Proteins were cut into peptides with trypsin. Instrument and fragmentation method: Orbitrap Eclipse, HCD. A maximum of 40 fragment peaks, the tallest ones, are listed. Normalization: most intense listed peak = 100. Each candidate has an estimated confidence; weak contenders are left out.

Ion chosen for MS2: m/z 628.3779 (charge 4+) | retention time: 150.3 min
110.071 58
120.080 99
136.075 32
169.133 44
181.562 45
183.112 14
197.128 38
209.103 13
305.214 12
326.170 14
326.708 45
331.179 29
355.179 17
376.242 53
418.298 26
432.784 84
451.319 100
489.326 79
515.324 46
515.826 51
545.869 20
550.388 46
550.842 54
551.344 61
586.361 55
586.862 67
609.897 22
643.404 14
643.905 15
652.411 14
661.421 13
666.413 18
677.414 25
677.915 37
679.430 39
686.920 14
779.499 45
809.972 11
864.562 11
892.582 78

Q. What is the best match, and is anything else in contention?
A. (tmtpro)-LTFLLHAALSYTPVEVK(tmtpro)
How sure: high

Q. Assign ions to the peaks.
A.
immonium H 110.071
immonium F 120.080
immonium Y 136.075
PV-CO internal 169.133
PV internal 197.128
HA internal 209.103
intact tag 305.214
PVE internal 326.170
b1 418.298
y1 451.319
b6++ 515.324
b6++ iso1 515.826
y2 550.388
b7++ 550.842
b7++ iso1 551.344
b8++ 586.361
b8++ iso1 586.862
y3-H2O 661.421
b3 666.413
b10-H2O++ 677.414
b10-H2O++ iso1 677.915
y3 679.430
b4 779.499
b5 892.582

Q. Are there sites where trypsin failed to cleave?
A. It has none.